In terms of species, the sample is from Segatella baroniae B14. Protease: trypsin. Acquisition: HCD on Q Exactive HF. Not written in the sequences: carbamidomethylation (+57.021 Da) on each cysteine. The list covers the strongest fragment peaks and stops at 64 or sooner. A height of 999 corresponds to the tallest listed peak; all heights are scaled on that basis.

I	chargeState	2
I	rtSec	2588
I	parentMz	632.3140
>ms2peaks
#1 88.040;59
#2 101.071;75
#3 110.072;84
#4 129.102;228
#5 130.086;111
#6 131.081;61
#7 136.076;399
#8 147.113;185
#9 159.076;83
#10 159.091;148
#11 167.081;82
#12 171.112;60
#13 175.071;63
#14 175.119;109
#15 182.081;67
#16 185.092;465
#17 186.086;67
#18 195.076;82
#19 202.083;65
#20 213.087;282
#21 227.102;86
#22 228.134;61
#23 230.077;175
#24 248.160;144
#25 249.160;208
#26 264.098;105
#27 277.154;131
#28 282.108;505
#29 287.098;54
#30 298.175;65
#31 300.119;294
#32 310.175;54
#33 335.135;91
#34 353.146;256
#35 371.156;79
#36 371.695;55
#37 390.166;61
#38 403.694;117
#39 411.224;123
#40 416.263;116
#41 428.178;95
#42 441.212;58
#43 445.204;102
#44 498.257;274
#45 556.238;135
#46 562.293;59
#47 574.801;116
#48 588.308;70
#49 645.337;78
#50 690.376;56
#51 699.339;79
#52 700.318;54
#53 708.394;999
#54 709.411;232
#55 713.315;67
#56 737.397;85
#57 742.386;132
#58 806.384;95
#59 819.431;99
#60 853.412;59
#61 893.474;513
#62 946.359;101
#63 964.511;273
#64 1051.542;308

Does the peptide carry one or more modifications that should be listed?
The answer is no.

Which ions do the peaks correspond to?
147.113 is y1 +K | 248.160 is y2 +T | 411.224 is y3 +Y | 498.257 is y4 +S | 708.394 is y6 +PL | 893.474 is y8 +GQ | 964.511 is y9 +A | 1051.542 is y10 +S | 574.801 is y11++ +P | 213.087 is b2 +DP | 300.119 is b3 +S | 371.156 is b4 +A | 428.178 is b5 +G | 556.238 is b6 +Q | 853.412 is b9 +PLS | 129.102 is y1-H2O | 130.086 is y1-NH3 | 690.376 is y6-H2O | 819.431 is y7-NH3 | 195.076 is b2-H2O | 282.108 is b3-H2O | 353.146 is b4-H2O | 88.040 is a1 | 185.092 is a2 | 131.081 is internal-SA-CO | 159.076 is internal-SA | 186.086 is internal-GQ | 298.175 is internal-PLS | 441.212 is internal-PSAGQ | 101.071 is imm(Q) | 136.076 is imm(Y)

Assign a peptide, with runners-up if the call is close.
DPSAGQPLSYTK (0.99)

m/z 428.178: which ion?
m/z 428.178 = b5; the first 5 residues (DPSAG), charge 1+.

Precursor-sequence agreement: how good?
The m/z should be 632.3144 in theory, so the error is -0.7 ppm.

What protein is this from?
Glycosyl hydrolase, family 88 (PBR_2585, D8DYU0), residues 337 to 348.